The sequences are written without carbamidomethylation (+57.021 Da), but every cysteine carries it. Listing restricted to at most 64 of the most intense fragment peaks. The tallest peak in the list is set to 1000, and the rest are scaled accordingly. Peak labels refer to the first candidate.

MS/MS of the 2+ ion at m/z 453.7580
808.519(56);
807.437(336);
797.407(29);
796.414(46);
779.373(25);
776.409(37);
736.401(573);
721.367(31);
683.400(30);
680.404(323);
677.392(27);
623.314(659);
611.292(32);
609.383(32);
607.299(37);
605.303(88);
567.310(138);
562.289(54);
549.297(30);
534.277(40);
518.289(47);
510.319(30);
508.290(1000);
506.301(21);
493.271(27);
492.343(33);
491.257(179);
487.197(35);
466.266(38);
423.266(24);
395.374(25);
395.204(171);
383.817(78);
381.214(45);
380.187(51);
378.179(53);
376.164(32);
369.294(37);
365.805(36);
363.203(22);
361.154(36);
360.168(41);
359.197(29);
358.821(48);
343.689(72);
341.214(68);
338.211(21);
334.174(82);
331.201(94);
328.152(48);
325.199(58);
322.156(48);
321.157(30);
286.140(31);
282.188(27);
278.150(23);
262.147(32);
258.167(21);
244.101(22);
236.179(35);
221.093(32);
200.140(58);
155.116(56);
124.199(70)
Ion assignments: y(3) +GYR 395.204 | y(4) +L 508.290 | y(5) +D 623.314 | y(6) +I 736.401 | y(7) +A 807.437 | y(2)-NH3 321.157 | y(3)-NH3 378.179 | y(4)-NH3 491.257 | y(5)-H2O 605.303 | b(4)-H2O 381.214 | internal GY 221.093 | internal DLG 286.140 | internal LGY 334.174
ID: VAIDLGYR (prob. 99%)
Mods: none | Formula: C41H67N11O12 | Neutral mass: 905.501 Da

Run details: Species: Ovis aries. The digest was prepared with trypsin. Instrument: timsTOF Pro.